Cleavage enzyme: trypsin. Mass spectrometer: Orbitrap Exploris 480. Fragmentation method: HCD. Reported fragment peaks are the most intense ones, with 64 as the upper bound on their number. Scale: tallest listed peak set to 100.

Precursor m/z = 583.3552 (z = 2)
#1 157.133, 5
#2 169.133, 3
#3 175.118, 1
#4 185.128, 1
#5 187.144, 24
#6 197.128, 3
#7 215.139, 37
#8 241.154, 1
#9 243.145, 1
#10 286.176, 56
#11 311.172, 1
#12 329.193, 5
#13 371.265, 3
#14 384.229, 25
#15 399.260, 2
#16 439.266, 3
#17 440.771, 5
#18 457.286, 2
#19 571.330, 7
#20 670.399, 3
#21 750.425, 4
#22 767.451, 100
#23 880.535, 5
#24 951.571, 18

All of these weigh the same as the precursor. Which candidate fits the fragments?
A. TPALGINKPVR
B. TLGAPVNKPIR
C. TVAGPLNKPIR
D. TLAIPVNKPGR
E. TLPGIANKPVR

D.

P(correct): 0.99
Marked peaks: [(157.133, "int. LA-CO"), (175.118, "y1"), (185.128, "int. LA"), (187.144, "a2"), (197.128, "b2-H2O"), (215.139, "b2"), (243.145, "int. NK"), (286.176, "b3"), (311.172, "int. PVN"), (329.193, "y3"), (371.265, "a4"), (384.229, "y7^2+"), (399.260, "b4"), (439.266, "int. PVNK"), (440.771, "y8^2+"), (457.286, "y4"), (571.330, "y5"), (670.399, "y6"), (750.425, "y7-NH3"), (767.451, "y7"), (880.535, "y8"), (951.571, "y9")]